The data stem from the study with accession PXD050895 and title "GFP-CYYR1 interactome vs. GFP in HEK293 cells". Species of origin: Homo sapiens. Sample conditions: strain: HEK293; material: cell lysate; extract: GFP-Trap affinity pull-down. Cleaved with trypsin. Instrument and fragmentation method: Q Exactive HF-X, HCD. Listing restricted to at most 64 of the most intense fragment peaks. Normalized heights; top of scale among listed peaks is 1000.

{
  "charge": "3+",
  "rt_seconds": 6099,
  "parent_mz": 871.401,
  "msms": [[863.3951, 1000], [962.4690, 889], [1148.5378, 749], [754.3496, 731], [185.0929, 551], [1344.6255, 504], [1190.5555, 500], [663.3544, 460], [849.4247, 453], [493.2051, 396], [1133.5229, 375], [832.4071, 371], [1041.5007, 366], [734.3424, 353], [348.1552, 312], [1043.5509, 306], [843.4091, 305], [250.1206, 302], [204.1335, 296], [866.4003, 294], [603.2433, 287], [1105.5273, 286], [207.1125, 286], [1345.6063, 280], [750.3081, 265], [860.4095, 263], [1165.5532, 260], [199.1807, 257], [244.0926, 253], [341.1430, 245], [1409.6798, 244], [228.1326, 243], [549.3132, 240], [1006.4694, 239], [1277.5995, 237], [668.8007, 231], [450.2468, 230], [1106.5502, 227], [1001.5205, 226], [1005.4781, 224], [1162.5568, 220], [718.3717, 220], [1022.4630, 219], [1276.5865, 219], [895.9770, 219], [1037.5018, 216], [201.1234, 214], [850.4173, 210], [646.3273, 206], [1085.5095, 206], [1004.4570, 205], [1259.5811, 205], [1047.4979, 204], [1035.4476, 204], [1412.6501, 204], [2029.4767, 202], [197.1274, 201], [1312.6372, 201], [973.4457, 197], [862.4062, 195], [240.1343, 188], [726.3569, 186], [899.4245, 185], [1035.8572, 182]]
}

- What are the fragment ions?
    250.1206 y2 +CK
  493.2051 y4 +NE
  734.3424 y6 +QL
  863.3951 y7 +E
  962.4690 y8 +V
  1148.5378 y9 +W
  1276.5865 y10 +Q
  1005.4781 y16²⁺
  1162.5568 y19²⁺ +DKA
  603.2433 b5
  750.3081 b6 +F
  668.8007 b11²⁺
  1259.5811 y10-NH3
  866.4003 b14-H2O²⁺
  1277.5995 y10 13C

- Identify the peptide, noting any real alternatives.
  (+42.01)-MDDKAFTKELDQWVEQLNECK
Reliability: 99%

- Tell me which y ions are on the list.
  y2, y4, y6, y7, y8, y9, y10, y16 and y19.

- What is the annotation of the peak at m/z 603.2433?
  m/z 603.2433 is b5: the first 5 residues (MDDKA), charge 1+.

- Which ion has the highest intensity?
  The signal at m/z 863.3951 corresponds to y7, namely the last 7 residues (EQLNECK), charge 1+.

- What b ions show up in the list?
  b5, b6 and b11.